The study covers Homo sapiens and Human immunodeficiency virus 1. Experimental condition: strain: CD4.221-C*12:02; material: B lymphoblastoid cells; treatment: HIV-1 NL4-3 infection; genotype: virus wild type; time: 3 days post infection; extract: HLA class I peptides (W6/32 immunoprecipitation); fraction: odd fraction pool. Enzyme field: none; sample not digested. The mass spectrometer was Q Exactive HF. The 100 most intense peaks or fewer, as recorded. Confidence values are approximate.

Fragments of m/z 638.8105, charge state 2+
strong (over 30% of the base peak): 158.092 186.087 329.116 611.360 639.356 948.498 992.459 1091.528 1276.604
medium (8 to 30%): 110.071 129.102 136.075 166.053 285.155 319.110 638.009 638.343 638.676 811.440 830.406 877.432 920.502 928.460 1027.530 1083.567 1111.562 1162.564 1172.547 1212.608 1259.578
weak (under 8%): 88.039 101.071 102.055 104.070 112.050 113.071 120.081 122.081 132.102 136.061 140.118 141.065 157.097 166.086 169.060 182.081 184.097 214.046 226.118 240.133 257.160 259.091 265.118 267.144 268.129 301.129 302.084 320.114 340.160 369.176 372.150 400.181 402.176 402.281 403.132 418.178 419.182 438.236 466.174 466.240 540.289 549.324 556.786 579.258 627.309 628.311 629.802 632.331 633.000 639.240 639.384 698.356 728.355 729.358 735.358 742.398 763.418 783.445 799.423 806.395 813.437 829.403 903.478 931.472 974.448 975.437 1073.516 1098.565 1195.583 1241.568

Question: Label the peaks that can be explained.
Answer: 88.04 imm. D; 102.06 y1-64; 110.07 imm. H; 136.08 imm. Y; 158.09 a2; 166.05 y1; 169.06 b2-17; 186.09 b2; 257.16 a3; 265.12 y2-64; 267.14 b3-18; 268.13 b3-17; 285.16 b3; 301.13 internal-HY; 329.12 y2; 400.18 b4; 402.18 y3-64; 466.17 y3; 466.24 b9-17(2+); 579.26 y4; 629.80 prec-18(2+); 698.36 b7; 735.36 y5; 742.40 y6-64; 783.45 a8; 806.40 y6; 811.44 b8; 813.44 y7-64; 877.43 y7; 920.50 a9; 928.46 y8-64; 931.47 b9-17; 948.50 b9; 974.45 y8-18; 975.44 y8-17; 992.46 y8; 1027.53 y9-64; 1073.52 y9-18; 1083.57 a10; 1091.53 y9; 1098.57 y10-64; 1111.56 b10; 1162.56 y10; 1276.60 prec

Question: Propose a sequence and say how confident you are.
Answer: NAVDAARLHYM(ox)
P(correct): 0.99